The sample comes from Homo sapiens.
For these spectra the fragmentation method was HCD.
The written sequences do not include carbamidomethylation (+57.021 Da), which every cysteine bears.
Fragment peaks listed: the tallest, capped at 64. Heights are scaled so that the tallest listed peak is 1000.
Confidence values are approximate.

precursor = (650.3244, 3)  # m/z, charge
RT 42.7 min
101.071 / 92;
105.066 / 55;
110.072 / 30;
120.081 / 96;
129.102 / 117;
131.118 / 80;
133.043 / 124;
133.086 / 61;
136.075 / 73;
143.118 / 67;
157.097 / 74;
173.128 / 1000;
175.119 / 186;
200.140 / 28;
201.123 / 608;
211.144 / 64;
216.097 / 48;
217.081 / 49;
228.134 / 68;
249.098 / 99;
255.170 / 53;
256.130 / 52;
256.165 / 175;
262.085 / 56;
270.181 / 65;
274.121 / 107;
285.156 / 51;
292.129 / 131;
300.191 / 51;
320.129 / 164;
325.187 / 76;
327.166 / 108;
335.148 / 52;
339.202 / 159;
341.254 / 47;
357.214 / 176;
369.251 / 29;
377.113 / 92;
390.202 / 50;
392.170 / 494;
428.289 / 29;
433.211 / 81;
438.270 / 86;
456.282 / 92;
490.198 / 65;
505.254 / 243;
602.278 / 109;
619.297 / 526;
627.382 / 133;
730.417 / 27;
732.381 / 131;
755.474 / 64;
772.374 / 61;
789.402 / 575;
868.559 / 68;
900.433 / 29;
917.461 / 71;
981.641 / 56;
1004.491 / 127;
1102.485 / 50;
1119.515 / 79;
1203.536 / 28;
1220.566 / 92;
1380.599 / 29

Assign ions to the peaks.
a2+ = 173.128; b2+ = 201.123; y7+ = 789.402; y5+ = 619.297; y3+ = 392.170; y4+ = 505.254; y1+ = 175.119; b4+ = 357.214; internal VGV = 256.165; b4-H2O+ = 339.202; y6+ = 732.381; y9+ = 1004.491; C(cam) immonium = 133.043; internal VG-CO = 129.102; internal LC = 274.121; Q immonium = 101.071; internal CTD = 377.113; y11+ = 1220.566; b5+ = 456.282; b5-H2O+ = 438.270; y10+ = 1119.515; internal VG = 157.097; y8+ = 917.461; internal LN = 228.134; internal IVG = 270.181; internal LCTD = 490.198; y7-NH3+ = 772.374; internal CT = 262.085; y2+ = 335.148; b3+ = 300.191; internal GLN = 285.156; y10-NH3+ = 1102.485; internal TD = 217.081; internal SQ = 216.097; a5+ = 428.289; internal IVGV = 369.251; y12+ = 1380.599; y8-NH3+ = 900.433; internal LN-CO = 200.140; y11-NH3+ = 1203.536

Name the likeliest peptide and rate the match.
SIVGVLCTDSQGLNLGCR, probability 99%

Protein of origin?
Ragulator complex protein LAMTOR5 (LAMTOR5, O43504), residues 17 to 34.

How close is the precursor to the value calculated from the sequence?
Compared with the calculated m/z (650.3242), the error amounts to +0.4 ppm.

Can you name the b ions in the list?
b2, b3, b4 and b5.